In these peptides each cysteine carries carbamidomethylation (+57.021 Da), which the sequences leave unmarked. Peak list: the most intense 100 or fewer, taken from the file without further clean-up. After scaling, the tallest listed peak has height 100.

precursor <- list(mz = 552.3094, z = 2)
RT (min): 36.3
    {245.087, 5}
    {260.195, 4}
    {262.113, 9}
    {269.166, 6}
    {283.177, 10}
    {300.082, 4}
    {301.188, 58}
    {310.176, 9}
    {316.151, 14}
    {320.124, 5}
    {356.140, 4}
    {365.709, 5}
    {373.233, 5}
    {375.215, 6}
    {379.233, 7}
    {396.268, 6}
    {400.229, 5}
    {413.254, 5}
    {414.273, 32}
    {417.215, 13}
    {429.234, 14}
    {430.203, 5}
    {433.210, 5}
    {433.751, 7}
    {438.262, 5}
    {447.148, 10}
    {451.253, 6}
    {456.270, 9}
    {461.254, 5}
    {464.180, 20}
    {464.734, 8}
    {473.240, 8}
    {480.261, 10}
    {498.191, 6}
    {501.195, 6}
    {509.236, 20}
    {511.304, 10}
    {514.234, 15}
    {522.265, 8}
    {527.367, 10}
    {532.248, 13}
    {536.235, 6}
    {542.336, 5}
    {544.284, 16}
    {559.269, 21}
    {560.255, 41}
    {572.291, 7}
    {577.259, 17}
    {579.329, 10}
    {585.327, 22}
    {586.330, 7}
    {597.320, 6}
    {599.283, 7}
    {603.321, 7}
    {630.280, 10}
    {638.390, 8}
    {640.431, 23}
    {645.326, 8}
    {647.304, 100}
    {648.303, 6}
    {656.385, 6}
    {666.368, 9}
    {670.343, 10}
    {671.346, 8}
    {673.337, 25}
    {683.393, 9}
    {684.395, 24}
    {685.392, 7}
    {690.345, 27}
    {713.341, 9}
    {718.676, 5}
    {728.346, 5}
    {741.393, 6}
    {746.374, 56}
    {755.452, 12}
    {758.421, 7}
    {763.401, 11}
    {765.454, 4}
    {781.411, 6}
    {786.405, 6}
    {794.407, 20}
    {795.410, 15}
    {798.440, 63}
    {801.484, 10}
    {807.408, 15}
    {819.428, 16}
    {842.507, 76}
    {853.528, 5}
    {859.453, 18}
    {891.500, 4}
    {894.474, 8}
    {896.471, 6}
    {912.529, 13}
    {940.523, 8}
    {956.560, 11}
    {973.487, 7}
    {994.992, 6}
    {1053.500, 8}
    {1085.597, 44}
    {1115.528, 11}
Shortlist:
  FNSDILIPGK (confidence 99%)
Modifications: none | Molecular formula: C51H82N12O15 | Error: +1.8 ppm | Bonds covered: 7 of 9 | Species: Flavobacterium johnsoniae
Fragment annotation: 301.188 y3; 414.273 y4; 527.367 y5; 640.431 y6; 755.452 y7; 842.507 y8; 956.560 y9; 464.180 b4; 577.259 b5; 690.345 b6; 283.177 y3-H2O; 447.148 b4-NH3; 786.405 b7-NH3; 316.151 internal-SDI; 429.234 internal-SDIL
Probably co-isolated: LKVDEVNLVSSYYK, 3+, precursor 552.96. Ions: 310.176 y2; 473.240 y3; 585.327 b5; 647.304 y5; 684.395 b6; 746.374 y6; 798.440 b7; 859.453 y7

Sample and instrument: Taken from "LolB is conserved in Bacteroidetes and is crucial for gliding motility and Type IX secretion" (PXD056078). Sample: Flavobacterium johnsoniae. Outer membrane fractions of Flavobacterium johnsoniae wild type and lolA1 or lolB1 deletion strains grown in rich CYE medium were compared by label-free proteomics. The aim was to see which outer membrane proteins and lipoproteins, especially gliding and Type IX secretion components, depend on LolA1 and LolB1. For digestion, trypsin was used. These spectra were measured on timsTOF Pro.